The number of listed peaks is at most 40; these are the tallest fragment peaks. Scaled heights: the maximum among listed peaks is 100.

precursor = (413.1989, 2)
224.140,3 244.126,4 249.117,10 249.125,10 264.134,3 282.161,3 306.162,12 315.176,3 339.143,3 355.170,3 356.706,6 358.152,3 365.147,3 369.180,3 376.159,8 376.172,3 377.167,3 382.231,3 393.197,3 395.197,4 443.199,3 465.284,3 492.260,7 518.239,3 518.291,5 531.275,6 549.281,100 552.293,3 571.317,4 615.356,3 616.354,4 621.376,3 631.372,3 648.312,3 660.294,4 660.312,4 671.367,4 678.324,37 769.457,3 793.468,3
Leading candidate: FEGVSMR
Match probability: 0.99
Other possibilities: n/a
Modified residues: none
Formula: C35H56N10O11S
Backbone bonds with an ion: 4 of 6
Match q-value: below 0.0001
From protein: Cell division ATP-binding protein FtsE (ftsE, A0A0H3CBQ9)
Taxon: Caulobacter vibrioides
Stretches of unproven order: V4-S5, M6-R7
Fragment annotation:
* 549.281 = y5
* 678.324 = y6
* 306.162 = y2
* 249.125 = a2
* 492.260 = y4
* 531.275 = y5-H2O
* 660.312 = y6-H2O

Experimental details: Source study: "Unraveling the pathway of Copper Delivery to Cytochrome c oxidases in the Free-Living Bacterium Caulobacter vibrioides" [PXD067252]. The material is from Caulobacter vibrioides NA1000. Sample conditions: strain: NA1000; material: whole cells. The protease used was trypsin. Tandem mass spectra were obtained on timsTOF Pro.